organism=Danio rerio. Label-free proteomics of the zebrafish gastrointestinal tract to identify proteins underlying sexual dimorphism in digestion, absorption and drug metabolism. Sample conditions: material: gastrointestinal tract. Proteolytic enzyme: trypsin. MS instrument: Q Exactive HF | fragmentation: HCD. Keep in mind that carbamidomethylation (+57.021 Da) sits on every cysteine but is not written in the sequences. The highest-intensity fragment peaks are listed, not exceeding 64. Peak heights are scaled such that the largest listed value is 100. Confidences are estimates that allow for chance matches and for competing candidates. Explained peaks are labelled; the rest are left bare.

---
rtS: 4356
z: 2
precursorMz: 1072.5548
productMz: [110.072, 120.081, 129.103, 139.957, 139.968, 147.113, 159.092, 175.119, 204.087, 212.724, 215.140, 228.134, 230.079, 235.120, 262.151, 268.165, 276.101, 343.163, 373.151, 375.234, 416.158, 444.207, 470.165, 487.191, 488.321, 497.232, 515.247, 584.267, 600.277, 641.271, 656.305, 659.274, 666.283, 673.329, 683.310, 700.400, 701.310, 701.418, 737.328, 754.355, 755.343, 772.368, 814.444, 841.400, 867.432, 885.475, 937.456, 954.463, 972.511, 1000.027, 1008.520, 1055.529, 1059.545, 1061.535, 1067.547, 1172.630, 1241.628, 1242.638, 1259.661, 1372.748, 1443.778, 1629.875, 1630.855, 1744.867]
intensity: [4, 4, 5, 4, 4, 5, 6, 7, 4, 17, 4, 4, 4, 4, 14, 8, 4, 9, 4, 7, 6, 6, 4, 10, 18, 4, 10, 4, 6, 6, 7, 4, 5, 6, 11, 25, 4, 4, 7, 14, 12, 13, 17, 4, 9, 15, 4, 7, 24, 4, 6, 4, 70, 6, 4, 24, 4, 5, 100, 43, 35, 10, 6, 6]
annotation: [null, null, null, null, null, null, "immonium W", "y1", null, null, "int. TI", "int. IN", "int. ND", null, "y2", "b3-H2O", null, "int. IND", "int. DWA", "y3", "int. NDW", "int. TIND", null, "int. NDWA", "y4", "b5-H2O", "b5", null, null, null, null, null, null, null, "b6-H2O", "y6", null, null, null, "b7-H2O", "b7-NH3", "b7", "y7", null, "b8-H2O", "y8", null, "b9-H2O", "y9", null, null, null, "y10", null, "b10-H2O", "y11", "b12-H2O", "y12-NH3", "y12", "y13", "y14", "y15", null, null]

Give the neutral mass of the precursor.
Result 2143.095 Da; calc: (m/z − 1.00728) × 2.

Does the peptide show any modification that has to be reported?
No modifications to list.

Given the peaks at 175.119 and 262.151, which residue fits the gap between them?
The peaks are 87.032 apart, matching serine (S) with residue mass 87.032.

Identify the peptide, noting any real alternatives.
1. ATINDWAISISSANPDLISR, probability 0.99

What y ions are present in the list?
y1, y2, y3, y4, y6, y7, y8, y9, y10, y11, y12, y13, y14 and y15.